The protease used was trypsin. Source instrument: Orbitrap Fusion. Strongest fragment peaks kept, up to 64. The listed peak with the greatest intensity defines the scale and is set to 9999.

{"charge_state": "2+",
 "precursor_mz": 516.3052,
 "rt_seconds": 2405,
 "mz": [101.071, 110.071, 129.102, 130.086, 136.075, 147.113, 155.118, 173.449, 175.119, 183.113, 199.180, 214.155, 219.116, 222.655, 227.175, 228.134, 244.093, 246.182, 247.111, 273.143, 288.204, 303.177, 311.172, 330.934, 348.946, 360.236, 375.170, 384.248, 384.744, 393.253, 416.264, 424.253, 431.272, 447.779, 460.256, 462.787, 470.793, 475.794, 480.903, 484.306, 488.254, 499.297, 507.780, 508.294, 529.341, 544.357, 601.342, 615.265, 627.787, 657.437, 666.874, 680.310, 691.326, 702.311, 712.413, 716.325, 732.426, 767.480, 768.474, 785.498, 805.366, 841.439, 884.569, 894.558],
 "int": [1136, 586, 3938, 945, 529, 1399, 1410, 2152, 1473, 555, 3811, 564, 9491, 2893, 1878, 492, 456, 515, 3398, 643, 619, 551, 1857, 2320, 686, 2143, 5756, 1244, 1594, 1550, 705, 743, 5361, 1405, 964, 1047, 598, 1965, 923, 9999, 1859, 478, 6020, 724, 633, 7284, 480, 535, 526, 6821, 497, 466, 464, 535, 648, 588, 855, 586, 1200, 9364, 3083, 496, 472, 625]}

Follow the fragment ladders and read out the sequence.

Precursor: m/z 516.3052; charge: 2+; neutral mass: 1030.596 Da.

y ladder as read from the C-terminus, with water plus a proton (19.018) as the base:
y1 147.113: +128.095 = K
y3 360.236: +213.123 = a gap (could be G + R, or N + V, in either order)
y4 431.272: +71.036 = A
y5 544.357: +113.085 = L/I
y6 657.437: +113.080 = L/I
y7 785.498: +128.061 = Q
y8 884.569: +99.071 = V
Final y -> MH+: 147.03 = M(+15.99)

From the N-terminus, the b series, with one proton (1.007) as its origin:
b2 247.111: +246.104 = a gap (could be M(+15.99) + V, in either order)
b3 375.170: +128.059 = Q
b4 488.254: +113.084 = L/I
b5 601.342: +113.088 = L/I

That gives M(ox)VQLLA[213.123]K; these steps do not settle the rest. L = Leu or Ile.

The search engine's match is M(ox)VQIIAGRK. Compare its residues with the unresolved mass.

213.123 Da is GR, whose residues add up to 213.123.
Calculated mass 1030.596 Da; observed 1030.596 Da.

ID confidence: firm
Labelled peaks: immonium Q 101.071, y1-H2O 129.102, y1-NH3 130.086, y1 147.113, b2-CH4SO 183.113, int(II-CO) 199.180, a2 219.116, int(II) 227.175, int(VQ) 228.134, b2 247.111, b3-CH4SO 311.172, y3 360.236, b3 375.170, y7-NH3 2+ 384.744, y7 2+ 393.253, b4-CH4SO 424.253, y4 431.272, a4 460.256, precursor-CH4SO 2+ 484.306, b4 488.254, y5 544.357, b5 601.342, y6 657.437, y7-NH3 768.474, y7 785.498, y8 884.569